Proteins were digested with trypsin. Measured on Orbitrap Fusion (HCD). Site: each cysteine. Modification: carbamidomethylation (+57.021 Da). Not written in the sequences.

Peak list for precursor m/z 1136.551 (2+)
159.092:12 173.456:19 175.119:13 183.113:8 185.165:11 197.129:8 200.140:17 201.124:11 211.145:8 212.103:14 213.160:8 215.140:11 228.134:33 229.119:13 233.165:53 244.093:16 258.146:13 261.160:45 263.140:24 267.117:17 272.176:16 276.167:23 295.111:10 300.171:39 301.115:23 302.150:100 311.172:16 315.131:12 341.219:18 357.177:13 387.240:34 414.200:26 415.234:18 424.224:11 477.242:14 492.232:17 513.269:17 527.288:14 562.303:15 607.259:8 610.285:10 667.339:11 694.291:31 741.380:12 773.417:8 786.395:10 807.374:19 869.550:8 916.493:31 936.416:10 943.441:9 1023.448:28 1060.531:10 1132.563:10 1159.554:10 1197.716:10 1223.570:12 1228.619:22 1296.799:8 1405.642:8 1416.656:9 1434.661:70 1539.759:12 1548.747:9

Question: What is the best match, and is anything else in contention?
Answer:
#1 FLYPGFLPNSLSEISDSEEK | 99%

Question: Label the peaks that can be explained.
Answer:
302.150  internal PGF
1434.661  y13
233.165  a2
261.160  b2
694.291  y6
1023.448  y9
807.374  y7
415.234  internal PGFL
492.232  y4
258.146  y2-H2O
1223.570  y11
424.224  b3
936.416  y8
1416.656  y13-H2O
607.259  y5

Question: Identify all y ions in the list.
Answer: y4, y5, y6, y7, y8, y9, y11 and y13.

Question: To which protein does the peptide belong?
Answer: 4-hydroxy-3-methylbut-2-enyl diphosphate reductase (ispH, Q8RI52), residues 411 to 430.

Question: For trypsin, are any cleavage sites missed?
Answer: None were missed.

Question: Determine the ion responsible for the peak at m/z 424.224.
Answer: m/z 424.224 is b3: the first 3 residues (FLY), charge 1+.